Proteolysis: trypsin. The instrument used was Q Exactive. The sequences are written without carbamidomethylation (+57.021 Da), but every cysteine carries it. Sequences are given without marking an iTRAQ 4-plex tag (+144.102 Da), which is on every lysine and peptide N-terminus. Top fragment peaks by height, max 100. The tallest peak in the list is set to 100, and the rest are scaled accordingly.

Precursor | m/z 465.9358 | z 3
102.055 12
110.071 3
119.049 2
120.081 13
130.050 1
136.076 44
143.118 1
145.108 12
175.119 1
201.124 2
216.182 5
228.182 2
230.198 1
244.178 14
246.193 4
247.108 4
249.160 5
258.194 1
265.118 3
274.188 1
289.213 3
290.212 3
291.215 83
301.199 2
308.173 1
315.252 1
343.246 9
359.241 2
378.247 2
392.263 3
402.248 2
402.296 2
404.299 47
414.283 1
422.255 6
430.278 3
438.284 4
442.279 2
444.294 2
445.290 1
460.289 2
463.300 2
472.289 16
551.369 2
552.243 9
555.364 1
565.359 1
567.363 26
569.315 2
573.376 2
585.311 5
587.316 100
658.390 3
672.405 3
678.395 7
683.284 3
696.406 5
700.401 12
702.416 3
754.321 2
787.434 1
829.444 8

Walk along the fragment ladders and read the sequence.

Converting the precursor at m/z 465.9358 (3+) to neutral mass gives 1394.786 Da.

y-ion series, C-terminus onward, starting at 19.018 (water plus a proton):
y1 291.215: +272.197 = K(+144.10)
y2 404.299: +113.084 = L/I
y3 567.363: +163.064 = Y
y4 696.406: +129.043 = E
What remains between the final y ion and the whole peptide (MH+)? 699.39 = an unresolved gap

b series | from N-terminus | start H+ (1.007):
b1 244.178: +243.171 = V with the terminal +144.10
b2 343.246: +99.068 = V
b3 472.289: +129.043 = E
b4 587.316: +115.027 = D
b5 700.401: +113.085 = L/I
b6 829.444: +129.043 = E
Last b ion to whole peptide (MH+, less water): 548.34 = an unresolved gap

Assigned peptide VVEDIEYLK, theoretical mass 1394.790 Da. The mass differences alone cannot distinguish L from I.

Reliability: 0.99
Matched peaks: 102.055 immonium E, 136.076 immonium Y, 145.108 tag ion, 216.182 a1, 244.178 b1, 274.188 y1-17, 291.215 y1, 315.252 a2, 343.246 b2, 404.299 y2, 444.294 a3, 472.289 b3, 567.363 y3, 587.316 b4, 672.405 a5, 678.395 y4-18, 696.406 y4, 700.401 b5, 829.444 b6